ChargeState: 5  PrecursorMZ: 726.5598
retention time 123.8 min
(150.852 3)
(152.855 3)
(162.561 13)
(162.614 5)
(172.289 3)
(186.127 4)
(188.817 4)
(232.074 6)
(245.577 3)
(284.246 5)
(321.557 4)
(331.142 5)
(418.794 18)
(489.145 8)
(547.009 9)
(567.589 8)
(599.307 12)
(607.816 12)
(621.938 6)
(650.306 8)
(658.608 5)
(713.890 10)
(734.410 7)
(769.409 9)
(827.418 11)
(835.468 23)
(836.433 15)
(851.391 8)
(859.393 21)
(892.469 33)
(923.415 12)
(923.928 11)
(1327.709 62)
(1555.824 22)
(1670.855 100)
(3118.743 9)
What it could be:
1) AC[+57.0215]VIHGTDLKDYSQEQIDEVLQNHTEIVFAR | high
Precursor mass error: -0.0 ppm | Matched intensity: 69% | Protein: Sodium/potassium-transporting ATPase subunit alpha (LOC113060017, A0A6P6LIZ5) | Protein positions: 663-693 | Measured neutral mass: 3627.763 Da
Ion assignments: 232.074 is b2, 331.142 is b3, 599.307 is y10-NH3++, 607.816 is y10++, 713.890 is y12++, 734.410 is y6, 769.409 is y13-H2O++, 827.418 is y14-NH3++, 835.468 is y7, 859.393 is b15++, 892.469 is y15++, 923.415 is b16++, 1327.709 is y11, 1555.824 is y13, 1670.855 is y14

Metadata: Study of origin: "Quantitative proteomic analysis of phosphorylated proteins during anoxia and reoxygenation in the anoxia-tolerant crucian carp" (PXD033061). The sample was prepared from Carassius carassius. The study asks how protein phosphorylation in the brain and liver of the anoxia-tolerant crucian carp changes during anoxia and reoxygenation. Fish were kept 5 days in normoxia, 5 days in anoxia, or 5 days in anoxia followed by 1 day of reoxygenation, and phosphopeptides were quantified label-free. This deposit holds only brain runs. Recorded for this sample: material: brain; extract: phosphopeptides (TiO2 enrichment). The peptides result from digestion with trypsin. The mass spectrometer was Q Exactive.